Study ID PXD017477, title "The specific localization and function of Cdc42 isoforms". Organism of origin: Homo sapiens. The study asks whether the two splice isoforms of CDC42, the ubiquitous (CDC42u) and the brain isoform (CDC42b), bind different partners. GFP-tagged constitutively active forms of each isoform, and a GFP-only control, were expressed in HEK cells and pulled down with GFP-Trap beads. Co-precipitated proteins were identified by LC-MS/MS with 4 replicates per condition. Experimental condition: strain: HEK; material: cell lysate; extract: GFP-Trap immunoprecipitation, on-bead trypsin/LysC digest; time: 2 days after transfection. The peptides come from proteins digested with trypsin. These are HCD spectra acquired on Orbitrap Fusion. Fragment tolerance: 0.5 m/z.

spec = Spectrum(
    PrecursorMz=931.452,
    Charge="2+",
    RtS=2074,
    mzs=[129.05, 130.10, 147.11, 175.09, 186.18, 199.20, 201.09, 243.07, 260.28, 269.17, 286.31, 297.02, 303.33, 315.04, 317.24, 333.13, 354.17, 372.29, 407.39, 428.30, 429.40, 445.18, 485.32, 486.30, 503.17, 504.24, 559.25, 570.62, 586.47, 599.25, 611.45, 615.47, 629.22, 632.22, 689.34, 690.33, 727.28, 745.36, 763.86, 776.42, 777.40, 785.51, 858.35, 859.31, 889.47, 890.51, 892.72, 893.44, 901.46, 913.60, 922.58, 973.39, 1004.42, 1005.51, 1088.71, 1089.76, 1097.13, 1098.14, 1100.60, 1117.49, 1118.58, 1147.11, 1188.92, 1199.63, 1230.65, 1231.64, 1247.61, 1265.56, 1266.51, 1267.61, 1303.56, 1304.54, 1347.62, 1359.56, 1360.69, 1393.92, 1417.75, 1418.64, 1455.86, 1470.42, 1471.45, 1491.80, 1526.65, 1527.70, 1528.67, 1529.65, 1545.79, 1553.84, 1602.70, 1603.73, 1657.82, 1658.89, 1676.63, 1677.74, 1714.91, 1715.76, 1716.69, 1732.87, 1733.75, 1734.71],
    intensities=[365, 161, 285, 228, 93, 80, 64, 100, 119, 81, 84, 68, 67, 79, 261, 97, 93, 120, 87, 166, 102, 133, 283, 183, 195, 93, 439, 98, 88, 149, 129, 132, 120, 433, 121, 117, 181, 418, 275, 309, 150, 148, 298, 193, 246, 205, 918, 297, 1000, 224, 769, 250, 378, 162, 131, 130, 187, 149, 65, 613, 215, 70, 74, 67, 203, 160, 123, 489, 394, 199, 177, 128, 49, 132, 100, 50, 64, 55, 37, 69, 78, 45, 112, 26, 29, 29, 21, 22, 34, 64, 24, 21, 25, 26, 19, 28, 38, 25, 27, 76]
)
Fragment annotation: y1 at 147.11; y2 at 260.28; y3 at 317.24; y5 at 559.25; y8 at 889.47; y9 at 1004.42; y10 at 1117.49; y11 at 1230.65; y12 at 1359.56; y15 at 1676.63; b2 at 186.18; b3 at 243.07; b4 at 372.29; b5 at 503.17; b6 at 632.22; b7 at 745.36; b8 at 858.35; b9 at 973.39; b12 at 1303.56; b13 at 1417.75; b14 at 1545.79; y1-H2O at 129.05; y4-NH3 at 428.30; y10-NH3 at 1100.60; y16-NH3 at 1716.69; b4-H2O at 354.17; b5-H2O at 485.32; b7-H2O at 727.28; b14-NH3 at 1528.67; y4 or y8++ at 445.18; precursor-H2O++ at 922.58; b8 M+1 at 859.31; y9 M+1 at 1005.51; y10 M+1 at 1118.58; y11 M+1 at 1231.64; b12 M+1 at 1304.54; y12 M+1 at 1360.69; b13 M+1 at 1418.64; b14-NH3 M+1 at 1529.65; y15 M+1 at 1677.74
Best hit: KGGEMEILN[+0.9840]NTDNQGIK, probability 0.90
Chemical formula: C76H128N22O30S
Calculated mass: 1860.8887 Da
Intensity explained: 48%
Backbone bonds with an ion: 13 of 16
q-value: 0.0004
Protein: Ras GTPase-activating-like protein IQGAP2 (IQGAP2, Q13576)
Order not shown by the fragments: K1-G2, N10-D12